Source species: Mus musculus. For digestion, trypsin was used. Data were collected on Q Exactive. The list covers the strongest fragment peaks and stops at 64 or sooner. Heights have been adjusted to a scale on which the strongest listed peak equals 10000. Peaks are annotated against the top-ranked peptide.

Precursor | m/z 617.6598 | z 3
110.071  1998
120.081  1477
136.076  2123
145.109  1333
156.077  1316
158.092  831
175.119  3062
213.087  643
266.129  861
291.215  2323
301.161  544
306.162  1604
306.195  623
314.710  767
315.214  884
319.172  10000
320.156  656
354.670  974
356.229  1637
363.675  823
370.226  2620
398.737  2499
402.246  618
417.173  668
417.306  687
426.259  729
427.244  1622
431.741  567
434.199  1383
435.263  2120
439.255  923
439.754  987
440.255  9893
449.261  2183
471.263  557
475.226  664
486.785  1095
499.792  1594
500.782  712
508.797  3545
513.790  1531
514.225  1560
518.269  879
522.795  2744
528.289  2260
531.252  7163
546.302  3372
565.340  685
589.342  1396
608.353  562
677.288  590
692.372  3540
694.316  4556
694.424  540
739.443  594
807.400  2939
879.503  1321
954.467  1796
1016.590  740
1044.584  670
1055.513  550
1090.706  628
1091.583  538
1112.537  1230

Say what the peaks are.
175.119  y(1) +R
319.172  y(3) +GS
434.199  y(4) +D
531.252  y(5) +P
266.129  y(5) 2+
694.316  y(6) +Y
807.400  y(7) +I
954.467  y(8) +F
1055.513  y(9) +T
1112.537  y(10) +G
417.306  b(1) +(itraq4)-K(itraq4)
306.195  b(3) 2+ +HG
739.443  b(4) +Q
370.226  b(4) 2+
398.737  b(5) 2+ +G
449.261  b(6) 2+ +T
1044.584  b(7) +F
522.795  b(7) 2+
158.092  y(1)-NH3
301.161  y(3)-H2O
417.173  y(4)-NH3
514.225  y(5)-NH3
677.288  y(6)-NH3
879.503  b(6)-H2O
440.255  b(6)-H2O 2+
513.790  b(7)-H2O 2+
1016.590  a(7)
213.087  int. PD
110.071  imm(H)
120.081  imm(F)
136.076  imm(Y)
145.109  cleaved tag

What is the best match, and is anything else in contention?
1. (itraq4)-K(itraq4)HGQGTFIYPDGSR	99%

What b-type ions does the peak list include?
b1, b3, b4, b5, b6 and b7.

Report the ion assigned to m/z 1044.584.
The peak at m/z 1044.584 comes from b(7), that is, the first 7 residues (KHGQGTF), charge 1+.